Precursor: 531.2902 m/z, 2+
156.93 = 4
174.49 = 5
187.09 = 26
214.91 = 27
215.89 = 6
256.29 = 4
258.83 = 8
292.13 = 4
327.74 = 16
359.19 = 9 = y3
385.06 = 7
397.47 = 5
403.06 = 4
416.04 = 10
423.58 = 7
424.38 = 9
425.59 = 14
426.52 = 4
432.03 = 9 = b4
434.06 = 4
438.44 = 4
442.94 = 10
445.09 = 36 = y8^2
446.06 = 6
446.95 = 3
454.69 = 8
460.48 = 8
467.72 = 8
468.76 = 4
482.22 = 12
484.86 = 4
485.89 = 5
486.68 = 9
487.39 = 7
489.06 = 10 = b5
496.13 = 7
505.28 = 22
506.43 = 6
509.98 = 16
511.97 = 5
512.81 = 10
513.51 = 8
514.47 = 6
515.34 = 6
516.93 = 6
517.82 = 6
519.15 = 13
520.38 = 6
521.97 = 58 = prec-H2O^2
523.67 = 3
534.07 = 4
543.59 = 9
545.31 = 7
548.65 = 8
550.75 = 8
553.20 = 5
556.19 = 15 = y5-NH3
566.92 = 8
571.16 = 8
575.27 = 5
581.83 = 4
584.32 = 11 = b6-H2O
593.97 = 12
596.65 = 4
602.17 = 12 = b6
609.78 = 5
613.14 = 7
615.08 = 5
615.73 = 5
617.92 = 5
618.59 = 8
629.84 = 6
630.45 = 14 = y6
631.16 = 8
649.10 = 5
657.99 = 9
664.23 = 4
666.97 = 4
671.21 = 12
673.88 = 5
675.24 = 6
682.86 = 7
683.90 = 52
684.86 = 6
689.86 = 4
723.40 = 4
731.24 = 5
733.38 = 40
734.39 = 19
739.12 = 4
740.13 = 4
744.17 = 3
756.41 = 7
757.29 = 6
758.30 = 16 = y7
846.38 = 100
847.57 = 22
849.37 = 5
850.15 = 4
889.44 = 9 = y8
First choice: ATMQGLTALR (0.99)
Elemental formula: C44H80N14O14S; Backbone bonds with an ion: 6 of 9; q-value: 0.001; Source protein: Small ribosomal subunit protein uS5 (rpsE, A0ABQ0E9I7); Taxon: Desulfovibrio falkowii; Precursor neutral mass: 1060.566 Da

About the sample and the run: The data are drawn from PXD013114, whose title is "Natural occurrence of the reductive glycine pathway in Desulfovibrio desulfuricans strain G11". The material is from Desulfovibrio falkowii. The protease used was trypsin. Instrument and fragmentation method: LTQ Orbitrap, CID. Expect fragment mass errors of up to 0.5 m/z.